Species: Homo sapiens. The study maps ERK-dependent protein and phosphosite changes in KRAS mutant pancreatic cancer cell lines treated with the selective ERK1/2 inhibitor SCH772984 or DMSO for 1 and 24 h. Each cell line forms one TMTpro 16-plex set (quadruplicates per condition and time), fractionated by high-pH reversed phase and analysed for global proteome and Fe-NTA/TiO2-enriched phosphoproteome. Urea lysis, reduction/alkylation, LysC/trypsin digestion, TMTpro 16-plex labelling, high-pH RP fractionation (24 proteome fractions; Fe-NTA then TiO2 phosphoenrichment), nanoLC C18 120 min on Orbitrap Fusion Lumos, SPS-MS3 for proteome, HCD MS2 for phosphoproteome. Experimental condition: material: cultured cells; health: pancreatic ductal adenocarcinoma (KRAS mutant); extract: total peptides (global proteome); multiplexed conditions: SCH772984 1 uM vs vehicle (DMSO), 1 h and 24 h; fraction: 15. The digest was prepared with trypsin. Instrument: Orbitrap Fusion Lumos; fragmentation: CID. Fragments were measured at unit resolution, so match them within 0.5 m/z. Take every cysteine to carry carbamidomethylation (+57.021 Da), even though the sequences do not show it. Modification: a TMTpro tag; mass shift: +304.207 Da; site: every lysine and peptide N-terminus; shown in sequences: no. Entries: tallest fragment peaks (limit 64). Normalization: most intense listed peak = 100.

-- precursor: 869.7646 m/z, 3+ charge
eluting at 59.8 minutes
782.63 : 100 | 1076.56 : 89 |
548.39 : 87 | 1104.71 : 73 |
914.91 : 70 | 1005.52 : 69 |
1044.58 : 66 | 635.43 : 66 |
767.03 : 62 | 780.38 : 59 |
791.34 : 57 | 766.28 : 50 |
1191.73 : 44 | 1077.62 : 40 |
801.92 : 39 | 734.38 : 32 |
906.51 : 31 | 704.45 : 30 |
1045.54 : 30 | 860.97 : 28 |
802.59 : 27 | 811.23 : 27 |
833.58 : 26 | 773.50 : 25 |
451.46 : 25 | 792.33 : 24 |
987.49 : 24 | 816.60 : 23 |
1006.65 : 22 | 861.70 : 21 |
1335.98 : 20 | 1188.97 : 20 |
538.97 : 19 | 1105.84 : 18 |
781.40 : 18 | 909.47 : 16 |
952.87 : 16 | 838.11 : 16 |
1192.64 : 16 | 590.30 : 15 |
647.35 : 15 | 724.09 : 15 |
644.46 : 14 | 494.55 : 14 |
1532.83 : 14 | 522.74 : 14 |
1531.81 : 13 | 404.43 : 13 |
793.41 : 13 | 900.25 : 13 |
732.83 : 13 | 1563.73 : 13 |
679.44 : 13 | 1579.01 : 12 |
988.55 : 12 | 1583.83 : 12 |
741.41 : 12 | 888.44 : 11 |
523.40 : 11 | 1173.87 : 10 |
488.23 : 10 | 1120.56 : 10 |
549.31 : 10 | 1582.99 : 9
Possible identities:
1) TGSETPQAPM(+15.99)SGVGPVSGGPGGFGR [99%]
PTMs: oxidation on M10
Molecular formula: C104[13C]7H176N30[15N]2O38S
Calculated mass: 2606.2720 Da
Precursor mass error: +0.0 ppm
Cleavages seen: 12 of 24
Protein: Paraspeckle component 1 (PSPC1, Q8WXF1)
Residues: 483-507
Precursor neutral mass: 2606.272 Da
What each peak is:
y6 590.30
y7 647.35
y8 704.45
y9 791.34
y11 987.49
y12 1044.58
y12 2+ 522.74
y15 2+ 644.46
y17 1531.81
y17 2+ 766.28
y18 2+ 801.92
y20 2+ 914.91
b4 679.44
b5 780.38
b7 1005.52
b8 1076.56
b8 2+ 538.97
b12 2+ 732.83
b13 1563.73
b13 2+ 782.63
b14 2+ 811.23
b12-H2O 2+ 724.09
b5 isotope 781.40
y9 isotope 792.33
y11 isotope 988.55
b7 isotope 1006.65
y12 isotope 1045.54
b8 isotope 1077.62
y17 isotope 1532.83